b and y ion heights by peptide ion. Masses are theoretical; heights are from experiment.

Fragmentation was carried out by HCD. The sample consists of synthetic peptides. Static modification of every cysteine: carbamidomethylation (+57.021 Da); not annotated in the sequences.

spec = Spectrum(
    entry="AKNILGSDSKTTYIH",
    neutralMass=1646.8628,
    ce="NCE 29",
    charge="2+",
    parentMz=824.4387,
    ions={156.077: (999, "y1"), 1108.527: (618, "y10"), 1221.611: (467, "y11"), 200.139: (377, "b2"), 1492.801: (327, "b14"), 427.266: (302, "b4"), 314.182: (256, "b3"), 269.161: (212, "y2"), 540.350: (211, "b5"), 724.873: (203, "y13^2"), 849.446: (136, "y7"), 1379.717: (102, "b13"), 1051.505: (97, "y9"), 799.431: (93, "b8"), 634.320: (87, "y5"), 1334.695: (87, "y12"), 1448.738: (79, "y13"), 746.904: (73, "b14^2"), 788.920: (71, "y14^2"), 432.224: (69, "y3"), 533.272: (68, "y4"), 964.473: (58, "y8"), 611.309: (57, "y11^2"), 597.372: (53, "b6"), 690.362: (51, "b13^2"), 1014.558: (48, "b10"), 667.851: (36, "y12^2"), 684.404: (34, "b7"), 762.414: (25, "y6"), 1216.653: (24, "b12"), 1115.605: (22, "b11"), 886.463: (16, "b9"), 554.767: (13, "y10^2")}
)

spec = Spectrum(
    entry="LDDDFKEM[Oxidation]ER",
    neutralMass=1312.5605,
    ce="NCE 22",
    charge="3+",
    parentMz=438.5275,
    ions={600.745: (999, "y9^2"), 543.232: (544, "y8^2"), 428.205: (174, "y6^2"), 229.118: (116, "b2"), 485.719: (82, "y7^2"), 580.240: (44, "y4"), 459.172: (25, "b4"), 708.334: (23, "y5"), 175.119: (20, "y1"), 354.671: (19, "y5^2"), 344.145: (16, "b3"), 451.197: (14, "y3"), 304.162: (7, "y2"), 855.403: (6, "y6")}
)

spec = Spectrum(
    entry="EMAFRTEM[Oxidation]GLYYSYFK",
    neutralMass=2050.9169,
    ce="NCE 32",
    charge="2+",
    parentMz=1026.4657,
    ions={294.181: (999, "y2"), 544.277: (520, "y4"), 147.113: (475, "y1"), 457.245: (392, "y3"), 707.340: (294, "y5"), 1182.528: (276, "b10"), 870.403: (221, "y6"), 1345.592: (174, "b11"), 865.387: (94, "b7"), 635.297: (82, "b5"), 673.299: (74, "b11^2"), 1012.423: (74, "b8"), 754.831: (65, "b12^2"), 1069.444: (58, "b9"), 535.226: (52, "b9^2")}
)

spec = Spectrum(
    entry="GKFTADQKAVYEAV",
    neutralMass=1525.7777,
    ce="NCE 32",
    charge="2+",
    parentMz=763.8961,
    ions={186.124: (999, "b2"), 1046.563: (495, "b10"), 333.192: (441, "b3"), 189.123: (401, "y2"), 620.304: (301, "b6"), 118.086: (298, "y1"), 705.357: (269, "b13^2"), 947.495: (267, "b9"), 434.240: (242, "b4"), 505.277: (181, "b5"), 669.838: (175, "b12^2"), 876.457: (150, "b8"), 1209.626: (136, "b11"), 1194.600: (135, "y11"), 605.317: (123, "b11^2"), 474.251: (119, "b9^2"), 748.362: (113, "b7"), 1093.552: (108, "y10"), 318.166: (107, "y3"), 523.785: (106, "b10^2"), 1341.668: (99, "y12"), 907.488: (96, "y8"), 779.430: (96, "y7"), 481.229: (90, "y4"), 1022.515: (88, "y9"), 1338.669: (86, "b12"), 1409.706: (45, "b13"), 438.732: (32, "b8^2")}
)

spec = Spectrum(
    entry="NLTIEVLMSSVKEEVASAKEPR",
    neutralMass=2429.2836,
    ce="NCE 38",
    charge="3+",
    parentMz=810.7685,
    ions={272.172: (999, "y2"), 228.134: (709, "b2"), 1115.569: (504, "y10"), 1243.664: (437, "y11"), 758.416: (422, "y7"), 986.527: (407, "y9"), 687.378: (355, "y6"), 329.182: (312, "b3"), 857.484: (296, "y8"), 824.422: (258, "y15^2"), 880.964: (258, "y16^2"), 1516.797: (250, "y14"), 175.119: (247, "y1"), 995.020: (222, "y18^2"), 930.498: (165, "y17^2"), 600.346: (158, "y5"), 1102.086: (152, "y20^2"), 1342.733: (142, "y12"), 529.309: (122, "y4"), 622.336: (122, "y11^2"), 715.386: (120, "y13^2"), 1647.837: (120, "y15"), 1429.765: (116, "y13"), 758.902: (112, "y14^2"), 571.309: (87, "b5"), 401.214: (75, "y3"), 1051.562: (52, "y19^2"), 670.377: (50, "b6"), 1760.921: (48, "y16"), 872.464: (45, "b16^2"), 1088.566: (40, "b10"), 671.870: (36, "y12^2")}
)

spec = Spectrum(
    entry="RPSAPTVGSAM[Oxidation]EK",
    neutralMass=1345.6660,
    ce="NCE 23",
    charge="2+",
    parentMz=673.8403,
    ions={709.399: (999, "b7"), 147.113: (884, "y1"), 638.281: (816, "y6"), 1071.525: (779, "b11"), 1200.568: (481, "b12"), 254.161: (464, "b2"), 276.155: (462, "y2"), 924.490: (410, "b10"), 412.230: (386, "b4"), 423.191: (350, "y3"), 536.266: (335, "b11^2"), 1190.572: (328, "y12"), 853.453: (316, "b9"), 600.788: (315, "b12^2")}
)

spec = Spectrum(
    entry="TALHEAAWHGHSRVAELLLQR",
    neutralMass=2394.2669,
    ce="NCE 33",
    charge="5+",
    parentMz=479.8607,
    ions={416.262: (999, "y3"), 303.178: (552, "y2"), 689.899: (523, "y12^2"), 585.289: (465, "b16^3"), 175.119: (356, "y1"), 877.430: (215, "b16^2"), 529.346: (200, "y4"), 505.955: (197, "y13^3"), 173.092: (188, "b2"), 758.429: (182, "y13^2"), 658.354: (175, "y17^3"), 704.040: (166, "y18^3"), 623.315: (155, "b6"), 661.389: (138, "y11^2"), 615.339: (133, "y16^3"), 622.983: (113, "b17^3"), 592.859: (101, "y10^2"), 552.278: (92, "b5"), 542.275: (90, "b15^3"), 851.468: (70, "y14^2"), 423.235: (67, "b4"), 591.660: (58, "y15^3"), 922.506: (57, "y16^2"), 518.596: (57, "b14^3"), 567.981: (56, "y14^3"), 694.352: (53, "b7"), 208.634: (48, "y3^2"), 460.269: (46, "y12^3"), 642.430: (45, "y5"), 509.249: (37, "b9^2"), 987.027: (36, "y17^2"), 886.987: (35, "y15^2"), 777.390: (33, "b14^2"), 933.972: (33, "b17^2"), 880.431: (22, "b8"), 812.908: (17, "b15^2"), 537.759: (17, "b10^2"), 276.642: (14, "b5^2"), 265.176: (11, "y4^2")}
)

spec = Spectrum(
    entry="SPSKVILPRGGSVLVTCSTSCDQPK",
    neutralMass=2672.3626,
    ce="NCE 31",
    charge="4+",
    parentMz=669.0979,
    ions={696.422: (999, "b14^2"), 639.880: (880, "b13^2"), 922.393: (523, "y8"), 734.314: (402, "y6"), 745.956: (390, "b15^2"), 835.361: (310, "y7"), 244.166: (286, "y2"), 1082.424: (184, "y9"), 499.287: (175, "b5"), 647.282: (163, "y5"), 147.113: (159, "y1"), 796.480: (155, "b16^2"), 1183.472: (150, "y10"), 400.219: (140, "b4"), 185.092: (110, "b2"), 487.251: (76, "y4"), 372.224: (72, "y3"), 725.456: (72, "b7"), 1278.753: (67, "b13"), 418.184: (64, "y7^2")}
)

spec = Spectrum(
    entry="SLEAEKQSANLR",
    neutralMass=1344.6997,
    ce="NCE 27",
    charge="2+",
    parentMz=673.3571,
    ions={573.299: (999, "y10^2"), 688.374: (983, "y6"), 816.469: (872, "y7"), 508.778: (720, "y9^2"), 1016.548: (579, "y9"), 330.166: (517, "b3"), 560.315: (447, "y5"), 201.123: (436, "b2"), 945.511: (403, "y8"), 1145.591: (401, "y10"), 530.246: (238, "b5"), 786.399: (231, "b7"), 629.841: (217, "y11^2"), 175.119: (202, "y1"), 401.203: (170, "b4"), 408.738: (160, "y7^2"), 473.283: (143, "y4")}
)